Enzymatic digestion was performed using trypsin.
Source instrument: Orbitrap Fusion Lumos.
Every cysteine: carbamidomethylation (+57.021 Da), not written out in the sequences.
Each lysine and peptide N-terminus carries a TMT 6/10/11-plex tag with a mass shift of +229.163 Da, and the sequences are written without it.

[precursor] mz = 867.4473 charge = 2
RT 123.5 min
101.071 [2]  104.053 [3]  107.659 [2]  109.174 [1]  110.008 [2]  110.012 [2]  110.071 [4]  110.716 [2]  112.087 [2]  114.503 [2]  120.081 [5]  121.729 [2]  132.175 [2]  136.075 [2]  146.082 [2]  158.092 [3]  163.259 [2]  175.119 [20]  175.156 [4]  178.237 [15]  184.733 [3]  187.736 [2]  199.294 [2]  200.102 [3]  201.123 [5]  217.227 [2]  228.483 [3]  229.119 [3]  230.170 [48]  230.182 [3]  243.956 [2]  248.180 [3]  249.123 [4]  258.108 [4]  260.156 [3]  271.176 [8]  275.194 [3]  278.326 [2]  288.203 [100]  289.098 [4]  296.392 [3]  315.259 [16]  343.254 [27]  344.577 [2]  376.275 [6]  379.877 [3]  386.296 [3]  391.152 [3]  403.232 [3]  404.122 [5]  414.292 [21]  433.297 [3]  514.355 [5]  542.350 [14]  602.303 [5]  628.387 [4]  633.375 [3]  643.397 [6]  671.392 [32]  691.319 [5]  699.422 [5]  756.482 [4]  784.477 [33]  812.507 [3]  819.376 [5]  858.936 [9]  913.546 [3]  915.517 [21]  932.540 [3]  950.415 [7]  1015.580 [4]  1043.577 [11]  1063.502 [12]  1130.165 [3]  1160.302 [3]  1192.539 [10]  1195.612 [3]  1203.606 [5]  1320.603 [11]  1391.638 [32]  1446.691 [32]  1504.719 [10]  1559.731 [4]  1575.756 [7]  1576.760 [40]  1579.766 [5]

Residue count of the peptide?
Peptide length = 13 residues.

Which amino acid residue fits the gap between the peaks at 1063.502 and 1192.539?
The two peaks differ by 129.037; this matches glutamate (E), residue mass 129.043.

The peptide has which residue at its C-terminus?
R, arginine.

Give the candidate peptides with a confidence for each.
LAQELMQCGADLR
Conf.: 0.99

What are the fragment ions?
101.071 imm(Q)
104.053 imm(M)
112.087 imm(R-NH3)
158.092 y_1-NH3
175.119 y_1
200.102 internal AQ
201.123 internal DL-CO
229.119 internal DL
230.170 tag ion
258.108 internal QE
271.176 y_2-NH3
288.203 y_2
289.098 internal QC
315.259 a_1
343.254 b_1
386.296 a_2
403.232 y_3
404.122 internal CGAD
414.292 b_2
514.355 a_3
542.350 b_3
643.397 a_4
671.392 b_4
691.319 y_6
756.482 a_5
784.477 b_5
819.376 y_7
858.936 precursor-NH3 2+
915.517 b_6
950.415 y_8
1015.580 a_7
1043.577 b_7
1063.502 y_9
1192.539 y_10
1203.606 b_8
1320.603 y_11
1391.638 y_12
1446.691 b_11

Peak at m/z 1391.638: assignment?
The peak at m/z 1391.638 is assigned to y_12, which represents the last 12 residues (AQELMQCGADLR), charge 1+.

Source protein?
Uridine phosphorylase 1 (UPP1, A0ABI7XSI2), residues 225 to 237.